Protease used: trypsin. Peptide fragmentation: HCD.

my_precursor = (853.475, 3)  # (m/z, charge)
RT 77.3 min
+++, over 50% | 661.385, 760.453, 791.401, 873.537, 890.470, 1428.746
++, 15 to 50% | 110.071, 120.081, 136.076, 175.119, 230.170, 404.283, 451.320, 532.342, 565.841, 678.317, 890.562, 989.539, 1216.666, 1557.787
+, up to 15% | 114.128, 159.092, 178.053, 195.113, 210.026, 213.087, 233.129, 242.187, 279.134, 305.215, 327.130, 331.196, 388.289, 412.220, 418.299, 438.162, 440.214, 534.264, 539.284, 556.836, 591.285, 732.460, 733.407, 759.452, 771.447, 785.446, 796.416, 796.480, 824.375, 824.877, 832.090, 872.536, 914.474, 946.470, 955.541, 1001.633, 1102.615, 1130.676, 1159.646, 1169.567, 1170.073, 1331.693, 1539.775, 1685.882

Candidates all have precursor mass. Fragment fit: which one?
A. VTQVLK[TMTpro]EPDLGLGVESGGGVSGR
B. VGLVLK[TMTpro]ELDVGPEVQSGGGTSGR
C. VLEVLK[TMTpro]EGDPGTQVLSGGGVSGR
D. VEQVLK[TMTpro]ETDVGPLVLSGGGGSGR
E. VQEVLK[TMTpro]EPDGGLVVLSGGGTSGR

It's E: VQEVLK[TMTpro]EPDGGLVVLSGGGTSGR.

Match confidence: confident
Fragment matches: y1 (175.119); int PD (213.087); intact tag (305.215); int PDGG (327.130); int PDGGL (440.214); y6 (534.264); int PDGGLV (539.284); b7-H2O 2+ (556.836); b7 2+ (565.841); y7 (591.285); y8 (678.317); b12 2+ (785.446); y9 (791.401); y10 (890.470); y11 (989.539); b6 (1001.633); y12 (1102.615); b7 (1130.676); y13 (1159.646); y14 (1216.666); y15 (1331.693); y16 (1428.746); y17-H2O (1539.775); y17 (1557.787)